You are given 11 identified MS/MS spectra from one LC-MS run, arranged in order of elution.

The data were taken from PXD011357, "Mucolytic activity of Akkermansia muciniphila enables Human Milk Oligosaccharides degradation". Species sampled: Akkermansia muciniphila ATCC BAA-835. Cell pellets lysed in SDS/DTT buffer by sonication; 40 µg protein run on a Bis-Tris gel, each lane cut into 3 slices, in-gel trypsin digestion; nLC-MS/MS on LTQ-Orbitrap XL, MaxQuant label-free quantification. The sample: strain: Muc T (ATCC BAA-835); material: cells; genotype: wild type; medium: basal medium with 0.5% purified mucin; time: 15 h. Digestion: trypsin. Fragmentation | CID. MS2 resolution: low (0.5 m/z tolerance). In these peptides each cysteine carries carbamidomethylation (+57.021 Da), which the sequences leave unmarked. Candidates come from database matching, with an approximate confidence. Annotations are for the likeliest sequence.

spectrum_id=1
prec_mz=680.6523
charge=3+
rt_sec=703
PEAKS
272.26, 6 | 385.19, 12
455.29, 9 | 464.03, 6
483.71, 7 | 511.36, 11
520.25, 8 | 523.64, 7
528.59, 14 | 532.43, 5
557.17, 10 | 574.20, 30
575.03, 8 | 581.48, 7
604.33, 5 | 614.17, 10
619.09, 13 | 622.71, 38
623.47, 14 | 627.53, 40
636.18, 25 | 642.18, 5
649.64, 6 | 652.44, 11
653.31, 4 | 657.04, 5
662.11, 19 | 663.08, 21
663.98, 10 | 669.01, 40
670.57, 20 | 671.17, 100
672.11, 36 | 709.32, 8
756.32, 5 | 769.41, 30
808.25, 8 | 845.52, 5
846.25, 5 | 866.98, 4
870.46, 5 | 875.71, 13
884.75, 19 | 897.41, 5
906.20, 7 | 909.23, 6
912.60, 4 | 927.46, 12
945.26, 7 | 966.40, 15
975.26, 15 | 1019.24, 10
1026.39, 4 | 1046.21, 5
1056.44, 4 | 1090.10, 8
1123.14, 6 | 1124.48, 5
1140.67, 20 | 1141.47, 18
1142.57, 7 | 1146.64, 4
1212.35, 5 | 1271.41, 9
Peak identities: y2 272.26, y7 769.41, y7 2+ 385.19, y8 870.46, b8 1056.44, b8 2+ 528.59, b11 1271.41, b11 2+ 636.18, b16 2+ 884.75, y10-H2O 2+ 483.71, b11-H2O 2+ 627.53, y9-H2O 2+ or b7-H2O 2+ 455.29, y11 2+ or b9 2+ 557.17, b7 or y9 927.46
Hits: {"NRWNNNQEGGTPQNSAPR": "very likely, 90%"}

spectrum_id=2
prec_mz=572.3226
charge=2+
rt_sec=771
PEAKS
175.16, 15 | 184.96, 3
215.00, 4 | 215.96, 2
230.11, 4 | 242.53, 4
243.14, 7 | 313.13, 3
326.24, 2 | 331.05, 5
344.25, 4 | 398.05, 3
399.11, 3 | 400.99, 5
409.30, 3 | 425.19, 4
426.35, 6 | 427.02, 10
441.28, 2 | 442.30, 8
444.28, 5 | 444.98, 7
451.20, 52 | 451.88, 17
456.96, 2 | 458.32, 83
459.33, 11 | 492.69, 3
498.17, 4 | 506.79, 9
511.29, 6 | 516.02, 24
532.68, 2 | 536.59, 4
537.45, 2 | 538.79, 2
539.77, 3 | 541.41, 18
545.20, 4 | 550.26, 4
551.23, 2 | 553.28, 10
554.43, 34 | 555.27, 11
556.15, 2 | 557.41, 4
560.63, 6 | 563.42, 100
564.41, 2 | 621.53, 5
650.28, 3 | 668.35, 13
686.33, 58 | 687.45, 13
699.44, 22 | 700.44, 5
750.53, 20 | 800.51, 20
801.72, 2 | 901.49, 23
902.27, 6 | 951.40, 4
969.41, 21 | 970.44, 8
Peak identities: y1 175.16, y4 458.32, y6 699.44, y7 800.51, y8 901.49, y8 2+ 451.20, y9 2+ 516.02, b2 243.14, b6 686.33, b9 969.41, y4-NH3 441.28, y5-H2O 553.28, y8-H2O 2+ 442.30, y9-H2O 2+ 506.79, b3-H2O 326.24, b6-H2O 668.35, prec-H2O 2+ 563.42, y4 isotope 459.33, b6 isotope 687.45, y6 isotope 700.44, b9 isotope 970.44
Hits: {"IETTKIPADR": "near certain, 99%"}

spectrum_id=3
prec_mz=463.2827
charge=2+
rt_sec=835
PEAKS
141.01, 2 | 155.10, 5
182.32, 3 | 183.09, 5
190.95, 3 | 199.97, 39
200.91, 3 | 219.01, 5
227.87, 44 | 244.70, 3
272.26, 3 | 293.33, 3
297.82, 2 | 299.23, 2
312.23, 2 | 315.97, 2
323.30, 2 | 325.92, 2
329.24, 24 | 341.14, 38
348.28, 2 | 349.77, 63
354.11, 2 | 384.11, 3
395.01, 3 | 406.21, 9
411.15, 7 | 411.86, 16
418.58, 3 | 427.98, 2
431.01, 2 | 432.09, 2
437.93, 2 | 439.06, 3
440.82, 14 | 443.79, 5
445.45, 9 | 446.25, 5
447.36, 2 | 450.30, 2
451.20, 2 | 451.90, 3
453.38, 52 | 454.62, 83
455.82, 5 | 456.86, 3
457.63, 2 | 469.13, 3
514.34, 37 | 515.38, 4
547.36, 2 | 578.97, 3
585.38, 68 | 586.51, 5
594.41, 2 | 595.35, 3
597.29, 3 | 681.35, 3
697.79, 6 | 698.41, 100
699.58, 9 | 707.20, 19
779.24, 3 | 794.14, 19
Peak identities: y2 272.26, y3 329.24, y5 514.34, y6 585.38, y7 698.41, y7 2+ 349.77, y8 2+ 406.21, b2 227.87, b3 341.14, b5 469.13, b6 597.29, y3-NH3 312.23, y7-NH3 681.35, b3-H2O 323.30, a2 199.97, prec-H2O 2+ 454.62, y5 isotope 515.38, y6 isotope 586.51, y7 isotope 699.58
Hits: {"NILAGKGPR": "near certain, 99%"}

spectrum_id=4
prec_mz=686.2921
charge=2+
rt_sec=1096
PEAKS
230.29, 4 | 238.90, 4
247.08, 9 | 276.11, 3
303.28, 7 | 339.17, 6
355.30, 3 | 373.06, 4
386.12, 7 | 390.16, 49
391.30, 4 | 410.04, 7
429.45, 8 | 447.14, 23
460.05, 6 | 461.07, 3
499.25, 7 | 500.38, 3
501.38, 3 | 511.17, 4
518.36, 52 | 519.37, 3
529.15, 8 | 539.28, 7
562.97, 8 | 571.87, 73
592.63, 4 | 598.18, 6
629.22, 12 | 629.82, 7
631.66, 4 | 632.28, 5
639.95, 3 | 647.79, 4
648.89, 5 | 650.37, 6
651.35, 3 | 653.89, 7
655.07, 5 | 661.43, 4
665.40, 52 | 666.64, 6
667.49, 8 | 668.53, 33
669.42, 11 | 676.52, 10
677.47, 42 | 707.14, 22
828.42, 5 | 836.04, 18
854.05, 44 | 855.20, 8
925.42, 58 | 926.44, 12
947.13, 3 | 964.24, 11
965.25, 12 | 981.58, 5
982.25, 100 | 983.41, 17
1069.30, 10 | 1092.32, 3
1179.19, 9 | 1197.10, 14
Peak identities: y2 303.28, y3 390.16, y4 518.36, y5 665.40, y6 828.42, y7 925.42, y9 2+ 571.87, y10 2+ 629.22, b5 447.14, b7 707.14, b8 854.05, b10 1069.30, y9-H2O 2+ 562.97, b8-H2O 836.04, b9-H2O 964.24, b9-NH3 965.25, b11-H2O 1179.19, y8 or b9 982.25, prec-H2O 2+ 677.47, y3 isotope 391.30, y4 isotope 519.37, b8 isotope 855.20, y7 isotope 926.44
Hits: {"GGDCGPYFQSQR": "near certain, 99%"}

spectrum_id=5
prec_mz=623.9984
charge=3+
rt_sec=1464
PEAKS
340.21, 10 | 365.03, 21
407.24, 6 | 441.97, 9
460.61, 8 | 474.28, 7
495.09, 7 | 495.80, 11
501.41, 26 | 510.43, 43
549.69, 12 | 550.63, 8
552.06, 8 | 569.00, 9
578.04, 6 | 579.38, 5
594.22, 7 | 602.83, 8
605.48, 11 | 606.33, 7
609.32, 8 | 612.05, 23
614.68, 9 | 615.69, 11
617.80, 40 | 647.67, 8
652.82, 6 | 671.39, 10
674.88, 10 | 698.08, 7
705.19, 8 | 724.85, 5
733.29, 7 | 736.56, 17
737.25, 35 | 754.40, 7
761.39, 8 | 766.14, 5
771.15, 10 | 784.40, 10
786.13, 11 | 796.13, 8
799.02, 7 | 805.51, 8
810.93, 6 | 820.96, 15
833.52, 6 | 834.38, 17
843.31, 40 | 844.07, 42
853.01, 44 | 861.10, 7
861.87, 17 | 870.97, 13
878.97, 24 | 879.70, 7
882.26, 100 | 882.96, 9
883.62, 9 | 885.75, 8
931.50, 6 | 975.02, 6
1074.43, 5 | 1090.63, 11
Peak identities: y6 754.40, y14 2+ 737.25, y17 2+ 843.31, y18 2+ 878.97, b14 2+ 609.32
Hits: {"LAGGVAVIHVGAATETEM(ox)K": "very likely, 90%"}

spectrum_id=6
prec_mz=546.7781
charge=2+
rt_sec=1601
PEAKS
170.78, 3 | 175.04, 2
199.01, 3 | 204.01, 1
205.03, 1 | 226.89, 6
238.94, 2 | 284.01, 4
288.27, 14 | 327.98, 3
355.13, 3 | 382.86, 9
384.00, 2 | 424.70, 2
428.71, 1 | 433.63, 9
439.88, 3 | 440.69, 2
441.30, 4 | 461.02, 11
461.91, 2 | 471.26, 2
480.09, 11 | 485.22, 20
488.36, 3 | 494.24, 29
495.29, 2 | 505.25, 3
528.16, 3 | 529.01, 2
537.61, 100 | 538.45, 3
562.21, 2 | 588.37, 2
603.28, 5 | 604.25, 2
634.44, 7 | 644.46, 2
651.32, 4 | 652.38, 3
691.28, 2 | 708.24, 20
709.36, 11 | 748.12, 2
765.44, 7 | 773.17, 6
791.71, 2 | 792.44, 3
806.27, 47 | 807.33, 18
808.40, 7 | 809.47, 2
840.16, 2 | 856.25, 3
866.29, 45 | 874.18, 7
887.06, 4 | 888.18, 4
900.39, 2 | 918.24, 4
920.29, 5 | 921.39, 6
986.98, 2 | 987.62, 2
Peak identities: y2 288.27, y4 505.25, y5 634.44, y6 765.44, y7 866.29, y7 2+ 433.63, b5 588.37, y4-NH3 488.36, b4-H2O 441.30, b8-H2O 900.39, prec-H2O 2+ 537.61
Hits: {"LLTMECGIR": "very likely, 90%"}

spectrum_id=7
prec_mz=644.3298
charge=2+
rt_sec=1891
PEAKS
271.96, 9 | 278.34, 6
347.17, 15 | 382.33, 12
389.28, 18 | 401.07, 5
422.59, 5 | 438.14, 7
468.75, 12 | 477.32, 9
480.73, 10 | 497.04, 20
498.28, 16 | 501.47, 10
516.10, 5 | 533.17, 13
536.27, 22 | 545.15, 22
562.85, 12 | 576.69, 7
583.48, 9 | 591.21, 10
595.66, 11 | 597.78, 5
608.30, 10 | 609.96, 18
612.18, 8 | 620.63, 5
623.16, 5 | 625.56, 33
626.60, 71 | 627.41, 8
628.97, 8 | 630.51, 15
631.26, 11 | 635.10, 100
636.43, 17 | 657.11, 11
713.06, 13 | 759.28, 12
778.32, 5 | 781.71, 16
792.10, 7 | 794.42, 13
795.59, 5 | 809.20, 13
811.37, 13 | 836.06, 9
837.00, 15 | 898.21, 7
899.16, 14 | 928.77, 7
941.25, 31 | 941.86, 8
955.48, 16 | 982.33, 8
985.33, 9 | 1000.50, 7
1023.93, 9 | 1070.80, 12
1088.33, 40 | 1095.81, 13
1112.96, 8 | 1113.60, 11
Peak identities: y3 389.28, y7 794.42, y8 941.25, y9 1088.33, b3 347.17, b5 657.11, b8 899.16, b9 1000.50, b10 1113.60, b9-H2O 982.33, prec-H2O 2+ 635.10, y7 isotope 795.59
Hits: {"AQFFYGNATLR": "near certain, 99%"}

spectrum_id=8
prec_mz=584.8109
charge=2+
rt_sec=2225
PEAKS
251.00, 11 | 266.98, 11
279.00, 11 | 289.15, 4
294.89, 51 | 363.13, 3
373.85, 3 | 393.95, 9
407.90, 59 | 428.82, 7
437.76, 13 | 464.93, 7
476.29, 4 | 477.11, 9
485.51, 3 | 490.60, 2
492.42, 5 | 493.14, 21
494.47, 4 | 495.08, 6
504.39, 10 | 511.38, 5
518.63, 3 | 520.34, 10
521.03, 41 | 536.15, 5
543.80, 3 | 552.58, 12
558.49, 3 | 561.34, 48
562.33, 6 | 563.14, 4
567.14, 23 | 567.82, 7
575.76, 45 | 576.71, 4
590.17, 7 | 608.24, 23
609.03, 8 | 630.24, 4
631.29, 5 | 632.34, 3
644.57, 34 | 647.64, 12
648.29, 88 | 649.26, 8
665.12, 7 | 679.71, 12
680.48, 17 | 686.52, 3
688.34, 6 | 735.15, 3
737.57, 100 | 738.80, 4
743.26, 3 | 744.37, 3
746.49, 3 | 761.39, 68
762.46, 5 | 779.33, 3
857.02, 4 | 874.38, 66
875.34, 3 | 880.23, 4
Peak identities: y2 289.15, y4 504.39, y5 561.34, y6 648.29, y7 761.39, y8 874.38, y8 2+ 437.76, b2 294.89, b3 407.90, b4 521.03, b5 608.24, b7 779.33, b8 880.23, y6-H2O 630.24, y6-NH3 631.29, y7-H2O 743.26, b5-H2O 590.17, a2 266.98, a4 493.14, prec-H2O 2+ 575.76, y5 isotope 562.33, y6 isotope 649.26, y7 isotope 762.46, y8 isotope 875.34
Hits: {"FFLLSGNTNR": "near certain, 99%"}

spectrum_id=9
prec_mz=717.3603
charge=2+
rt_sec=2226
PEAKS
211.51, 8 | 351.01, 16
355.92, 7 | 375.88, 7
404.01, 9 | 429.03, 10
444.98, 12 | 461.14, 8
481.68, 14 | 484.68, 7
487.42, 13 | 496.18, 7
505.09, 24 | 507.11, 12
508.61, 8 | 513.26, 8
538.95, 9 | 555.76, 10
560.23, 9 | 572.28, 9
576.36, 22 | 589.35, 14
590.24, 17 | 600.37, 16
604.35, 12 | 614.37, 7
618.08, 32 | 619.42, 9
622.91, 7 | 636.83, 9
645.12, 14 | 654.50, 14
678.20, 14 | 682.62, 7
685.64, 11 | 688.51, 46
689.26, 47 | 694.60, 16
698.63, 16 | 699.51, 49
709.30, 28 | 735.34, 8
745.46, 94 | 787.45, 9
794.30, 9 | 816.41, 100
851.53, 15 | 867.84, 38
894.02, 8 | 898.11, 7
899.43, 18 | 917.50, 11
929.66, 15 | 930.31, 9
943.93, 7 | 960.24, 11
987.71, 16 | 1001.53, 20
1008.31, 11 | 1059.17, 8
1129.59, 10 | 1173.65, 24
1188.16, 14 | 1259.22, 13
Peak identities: y6 745.46, y7 816.41, y8 929.66, y10 1173.65, b4 505.09, b5 618.08, b6 689.26, b8 899.43, b5-H2O 600.37, a5 590.24
Hits: {"LFDEIAPLCAER": "near certain, 99%"}

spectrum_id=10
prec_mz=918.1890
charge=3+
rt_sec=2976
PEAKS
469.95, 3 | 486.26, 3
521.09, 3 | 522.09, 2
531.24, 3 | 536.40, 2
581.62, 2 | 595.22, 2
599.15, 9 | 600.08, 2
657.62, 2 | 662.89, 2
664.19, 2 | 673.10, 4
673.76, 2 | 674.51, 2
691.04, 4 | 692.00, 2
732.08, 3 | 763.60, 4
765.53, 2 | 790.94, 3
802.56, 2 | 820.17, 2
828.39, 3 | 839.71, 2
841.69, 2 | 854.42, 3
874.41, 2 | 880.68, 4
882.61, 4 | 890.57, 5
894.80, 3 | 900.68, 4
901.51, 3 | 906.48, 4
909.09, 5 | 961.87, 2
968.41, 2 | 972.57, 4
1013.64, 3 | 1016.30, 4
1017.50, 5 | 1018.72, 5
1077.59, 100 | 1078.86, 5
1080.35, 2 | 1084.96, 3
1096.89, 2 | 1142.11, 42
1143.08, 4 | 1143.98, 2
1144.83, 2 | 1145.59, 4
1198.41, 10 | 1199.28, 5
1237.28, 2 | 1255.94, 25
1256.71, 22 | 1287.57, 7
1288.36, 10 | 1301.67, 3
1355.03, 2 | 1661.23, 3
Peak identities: y13 2+ 732.08, y18 2+ 972.57, y20 2+ 1077.59, y21 2+ 1142.11, y22 2+ 1198.41, y23 2+ 1255.94, b5 599.15, b5 isotope 600.08
Hits: {"IQDIEPLISPAILIKDYPATTEIAK": "very likely, 90%"}

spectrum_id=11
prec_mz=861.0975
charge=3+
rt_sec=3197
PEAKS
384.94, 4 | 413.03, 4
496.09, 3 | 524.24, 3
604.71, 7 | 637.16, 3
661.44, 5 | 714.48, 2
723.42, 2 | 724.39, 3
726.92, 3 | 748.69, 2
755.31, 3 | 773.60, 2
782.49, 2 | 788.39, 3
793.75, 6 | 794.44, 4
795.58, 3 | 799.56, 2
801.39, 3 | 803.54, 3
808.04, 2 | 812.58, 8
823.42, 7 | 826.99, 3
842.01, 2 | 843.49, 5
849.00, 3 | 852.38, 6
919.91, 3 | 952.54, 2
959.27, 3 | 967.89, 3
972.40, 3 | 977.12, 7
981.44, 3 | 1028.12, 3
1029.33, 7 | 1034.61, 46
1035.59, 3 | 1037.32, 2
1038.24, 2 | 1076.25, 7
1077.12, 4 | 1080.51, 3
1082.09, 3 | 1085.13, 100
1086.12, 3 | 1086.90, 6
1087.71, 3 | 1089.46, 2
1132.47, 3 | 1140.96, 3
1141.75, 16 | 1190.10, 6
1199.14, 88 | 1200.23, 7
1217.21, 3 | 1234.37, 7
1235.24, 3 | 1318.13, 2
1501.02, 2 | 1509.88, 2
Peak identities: y4 524.24, y6 823.42, y7 952.54, y8 1080.51, y11 2+ 726.92, y12 1509.88, y13 2+ 812.58, y16 2+ 977.12, y17 2+ 1034.61, y18 2+ 1085.13, y19 2+ 1141.75, y20 2+ 1199.14
Hits: {"IADITDDTLNGMIKQEWLDSFR": "near certain, 99%"}